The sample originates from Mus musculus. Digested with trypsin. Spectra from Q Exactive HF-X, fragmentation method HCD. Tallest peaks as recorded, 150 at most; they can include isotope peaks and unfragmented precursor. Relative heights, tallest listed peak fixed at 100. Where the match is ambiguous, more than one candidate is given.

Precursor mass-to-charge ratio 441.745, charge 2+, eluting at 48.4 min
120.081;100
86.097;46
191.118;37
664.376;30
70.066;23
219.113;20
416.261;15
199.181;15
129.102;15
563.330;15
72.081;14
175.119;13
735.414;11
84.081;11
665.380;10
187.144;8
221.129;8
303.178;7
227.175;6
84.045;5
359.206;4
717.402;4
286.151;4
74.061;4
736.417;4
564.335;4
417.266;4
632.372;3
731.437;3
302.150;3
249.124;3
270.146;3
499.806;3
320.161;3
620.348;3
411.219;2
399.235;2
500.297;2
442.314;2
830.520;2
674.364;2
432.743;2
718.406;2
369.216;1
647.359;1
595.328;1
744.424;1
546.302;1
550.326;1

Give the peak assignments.
* 175.119 = y1
* 303.178 = y2
* 416.261 = y3
* 563.330 = y4
* 664.376 = y5
* 735.414 = y6
* 219.113 = b2
* 320.161 = b3
* 286.151 = y2-17
* 399.235 = y3-17
* 546.302 = y4-17
* 717.402 = y6-18
* 359.206 = y6-18^2
* 302.150 = b3-18
* 191.118 = a2
* 432.743 = p-18^2
* 221.129 = int(TF-28)
* 249.124 = int(TF)
* 74.061 = imm(T)
* 84.045 = imm(Q-17)
* 86.097 = imm(L/I)
* 120.081 = imm(F)
* 417.266 = y3 13C
* 564.335 = y4 13C
* 665.380 = y5 13C
* 718.406 = y6-18 13C
* 736.417 = y6 13C

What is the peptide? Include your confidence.
FATFLQR - 99%

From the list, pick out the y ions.
y1, y2, y3, y4, y5 and y6.

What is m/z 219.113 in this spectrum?
The ion b2 accounts for m/z 219.113: the first 2 residues (FA), charge 1+.

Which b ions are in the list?
b2 and b3.

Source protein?
Exonuclease 1 (Exo1, Q9QZ11), residues 481 to 487.